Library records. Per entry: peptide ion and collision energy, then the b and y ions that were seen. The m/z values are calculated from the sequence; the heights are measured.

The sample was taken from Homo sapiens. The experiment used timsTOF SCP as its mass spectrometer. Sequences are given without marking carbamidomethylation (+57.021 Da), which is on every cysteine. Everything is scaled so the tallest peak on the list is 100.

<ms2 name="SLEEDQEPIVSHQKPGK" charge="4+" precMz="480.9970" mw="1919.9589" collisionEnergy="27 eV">
<moz>301.187 429.282 440.754 459.209 497.296 545.822 574.235 610.343 694.399 702.294 781.432 880.500 1090.637</moz>
<height>100 54 88 67 75 66 5 61 20 16 33 36 37</height>
<ion>"y3+" "y4+" "y8++" "b4+" "y9++" "y10++" "b5+" "y11++" "y6+" "b6+" "y7+" "y8+" "y10+"</ion>
</ms2>

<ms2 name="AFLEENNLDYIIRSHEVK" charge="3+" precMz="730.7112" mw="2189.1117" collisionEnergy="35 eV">
<moz>219.113 246.181 461.239 590.282 743.904 755.416 800.926 865.447 929.968 986.510 1259.674</moz>
<height>70 100 48 55 66 34 56 58 84 53 44</height>
<ion>"b2+" "y2+" "b4+" "b5+" "y12++" "y6+" "y13++" "y14++" "y15++" "y16++" "y10+"</ion>
</ms2>

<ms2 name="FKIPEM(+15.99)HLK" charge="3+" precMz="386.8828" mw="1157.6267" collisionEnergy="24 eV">
<moz>276.171 308.179 385.697 389.255 397.256 506.768 544.291 615.350 673.334 762.385 770.387</moz>
<height>76 100 61 74 57 67 46 37 5 33 44</height>
<ion>"b2+" "b5++" "y6++" "b3+" "y3+" "b8++" "y4+" "b5+" "y5+" "b6+" "y6+"</ion>
</ms2>

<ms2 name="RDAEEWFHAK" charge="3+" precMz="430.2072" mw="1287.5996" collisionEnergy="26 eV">
<moz>272.135 343.172 344.682 355.209 472.215 502.277 536.236 601.258 688.357 787.337 817.399 934.405</moz>
<height>42 100 78 78 58 80 97 60 59 56 29 68</height>
<ion>"b2+" "b3+" "y5++" "y3+" "b4+" "y4+" "b8++" "b5+" "y5+" "b6+" "y6+" "b7+"</ion>
</ms2>